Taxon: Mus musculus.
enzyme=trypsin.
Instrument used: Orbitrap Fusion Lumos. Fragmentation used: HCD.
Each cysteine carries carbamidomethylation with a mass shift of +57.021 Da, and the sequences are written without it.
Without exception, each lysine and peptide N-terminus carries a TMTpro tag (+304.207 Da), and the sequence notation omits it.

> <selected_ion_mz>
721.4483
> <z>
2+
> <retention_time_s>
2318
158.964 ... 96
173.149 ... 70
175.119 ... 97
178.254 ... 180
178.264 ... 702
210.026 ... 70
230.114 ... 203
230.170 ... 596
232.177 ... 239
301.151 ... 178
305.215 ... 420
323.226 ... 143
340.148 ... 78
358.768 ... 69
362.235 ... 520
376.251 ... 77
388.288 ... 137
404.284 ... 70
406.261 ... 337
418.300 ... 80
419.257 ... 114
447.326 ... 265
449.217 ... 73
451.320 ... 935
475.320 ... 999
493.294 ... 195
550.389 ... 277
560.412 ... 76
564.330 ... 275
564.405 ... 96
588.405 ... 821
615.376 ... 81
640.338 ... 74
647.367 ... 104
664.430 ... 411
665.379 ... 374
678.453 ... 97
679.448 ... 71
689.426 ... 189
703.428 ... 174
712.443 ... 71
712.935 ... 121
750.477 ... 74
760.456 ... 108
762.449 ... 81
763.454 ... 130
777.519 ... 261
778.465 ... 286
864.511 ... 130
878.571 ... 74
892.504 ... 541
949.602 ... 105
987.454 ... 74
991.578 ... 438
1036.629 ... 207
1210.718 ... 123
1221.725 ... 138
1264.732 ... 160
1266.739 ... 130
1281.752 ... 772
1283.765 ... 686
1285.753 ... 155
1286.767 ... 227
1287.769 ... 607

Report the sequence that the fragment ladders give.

With a charge of 2+, the precursor at m/z 721.4483 amounts to 1440.882 Da as a neutral molecule.

Take water plus a proton (19.018) as the start and read the y series from the C-terminus:
y1 451.320: +432.302 = K(+304.21)
y2 550.389: +99.069 = V
y3 664.430: +114.041 = N
y4 777.519: +113.089 = L/I
y5 878.571: +101.052 = T
y6 949.602: +71.031 = A
y7 1036.629: +87.027 = S
The whole peptide (MH+) lies 405.26 above the last y ion, matching T with the terminal +304.21

Series: b; read from: N-terminus; start: a proton (1.007):
b1 406.261: +405.254 = T with the terminal +304.21
b2 493.294: +87.033 = S
b3 564.330: +71.036 = A
b4 665.379: +101.049 = T
b5 778.465: +113.086 = L/I
b6 892.504: +114.039 = N
b7 991.578: +99.074 = V
Gap between the last b ion and the whole peptide (MH+, less water): 432.30 = K(+304.21)

The sequence assigned to this spectrum is TSATLNVK, and its computed mass is 1440.880 Da. Telling L from I takes more than these masses.

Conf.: 99%
Matched peaks: 451.320 y1, 550.389 y2, 664.430 y3, 777.519 y4, 878.571 y5, 949.602 y6, 1036.629 y7, 406.261 b1, 493.294 b2, 564.330 b3, 665.379 b4, 778.465 b5, 892.504 b6, 991.578 b7, 647.367 b4-H2O, 760.456 b5-H2O, 864.511 a6, 712.443 precursor-H2O²⁺, 712.935 precursor-NH3²⁺, 305.215 tag ion